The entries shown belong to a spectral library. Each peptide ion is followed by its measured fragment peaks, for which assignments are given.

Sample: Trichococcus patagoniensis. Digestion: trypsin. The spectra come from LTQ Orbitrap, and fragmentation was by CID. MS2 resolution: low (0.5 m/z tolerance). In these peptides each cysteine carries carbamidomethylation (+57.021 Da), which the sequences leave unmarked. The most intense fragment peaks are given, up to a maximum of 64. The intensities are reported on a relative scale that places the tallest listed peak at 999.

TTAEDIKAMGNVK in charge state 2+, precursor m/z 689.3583
255.89 → 58 b3-H2O
316.12 → 73
374.25 → 72 y7++
403.27 → 60 b4
417.17 → 246 y4
442.96 → 55
456.02 → 55
484.06 → 62
488.26 → 94 y9++
499.85 → 195
502.19 → 68
518.05 → 234 b5
543.94 → 74
548.27 → 267 y5
553.15 → 82
583.38 → 57
588.48 → 999 y11++
593.21 → 57
594.92 → 160
601.36 → 103
602.59 → 75
603.51 → 112
613.08 → 208 b6-H2O
614.33 → 118
619.28 → 791 y6
620.46 → 96 y6 isotope
629.92 → 82 y12-H2O++
631.12 → 267 b6
639.04 → 306 y12++
645.91 → 59
649.55 → 57
658.51 → 461
667.48 → 239
670.31 → 86
671.45 → 340
672.55 → 61
679.64 → 120
680.35 → 814 parent-H2O++
729.33 → 74 y7-H2O
746.56 → 159
747.37 → 792 y7
748.47 → 165 y7 isotope
759.19 → 121 b7
812.43 → 56 b8-H2O
829.17 → 57
830.28 → 159 b8
859.85 → 186
860.50 → 475 y8
861.25 → 158
925.52 → 142
926.33 → 77
961.32 → 194 b9
975.48 → 475 y9
1029.16 → 64
1087.50 → 66 y10-NH3
1104.37 → 139 y10
1105.53 → 86 y10 isotope
1132.21 → 173 b11
1158.34 → 64 y11-NH3
1175.32 → 390 y11
1176.57 → 90
1213.43 → 57 b12-H2O
1231.41 → 214 b12
1232.49 → 95 b12 isotope
Probability correct: 0.99